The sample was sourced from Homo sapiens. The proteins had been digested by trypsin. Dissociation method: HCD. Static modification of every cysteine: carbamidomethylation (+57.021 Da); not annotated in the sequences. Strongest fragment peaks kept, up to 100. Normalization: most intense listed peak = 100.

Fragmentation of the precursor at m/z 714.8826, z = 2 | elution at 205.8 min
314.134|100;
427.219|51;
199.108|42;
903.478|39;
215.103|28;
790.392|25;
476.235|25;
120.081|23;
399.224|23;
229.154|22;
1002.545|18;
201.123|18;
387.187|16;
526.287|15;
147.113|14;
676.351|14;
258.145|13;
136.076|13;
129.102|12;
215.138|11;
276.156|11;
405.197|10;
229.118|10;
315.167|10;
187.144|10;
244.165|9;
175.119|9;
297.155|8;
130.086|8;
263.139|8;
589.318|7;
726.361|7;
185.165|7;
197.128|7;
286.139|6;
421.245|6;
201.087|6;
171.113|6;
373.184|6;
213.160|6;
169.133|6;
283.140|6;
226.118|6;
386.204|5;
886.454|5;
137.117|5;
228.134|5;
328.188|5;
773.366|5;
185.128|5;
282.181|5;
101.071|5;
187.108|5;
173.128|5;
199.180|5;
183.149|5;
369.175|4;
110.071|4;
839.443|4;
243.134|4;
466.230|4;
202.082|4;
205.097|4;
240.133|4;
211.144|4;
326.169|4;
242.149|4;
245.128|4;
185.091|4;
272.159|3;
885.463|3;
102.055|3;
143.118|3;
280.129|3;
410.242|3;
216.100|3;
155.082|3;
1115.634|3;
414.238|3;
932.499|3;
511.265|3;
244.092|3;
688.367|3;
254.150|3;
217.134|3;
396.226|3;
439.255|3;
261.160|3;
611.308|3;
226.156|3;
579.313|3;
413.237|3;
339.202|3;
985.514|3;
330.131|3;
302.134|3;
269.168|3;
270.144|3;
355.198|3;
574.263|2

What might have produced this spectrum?
[Acetyl]-GVDLVLNSLAEEK, probability 0.99

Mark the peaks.
102.055,immonium E
129.102,y_1-H2O
130.086,y_1-NH3
147.113,y_1
171.113,a_2
173.128,int SL-CO
185.128,int LA
185.165,int LV-CO
187.108,int VD-CO
199.108,b_2
201.087,int AE
201.123,int SL
202.082,int NS
213.160,int LV
215.103,int VD
228.134,int LN
229.118,int DL
254.150,int SLA-H2O
258.145,y_2-H2O
272.159,int SLA
276.156,y_2
286.139,a_3
297.155,int LNS-H2O
314.134,b_3
315.167,int LNS
328.188,int VDL
330.131,int AEE
386.204,int NSLA
387.187,y_3-H2O
399.224,a_4
405.197,y_3
414.238,int VLNS
427.219,b_4
476.235,y_4
526.287,b_5
589.318,y_5
676.351,y_6
773.366,y_7-NH3
790.392,y_7
885.463,y_8-H2O
886.454,y_8-NH3
903.478,y_8
985.514,y_9-NH3
1002.545,y_9
1115.634,y_10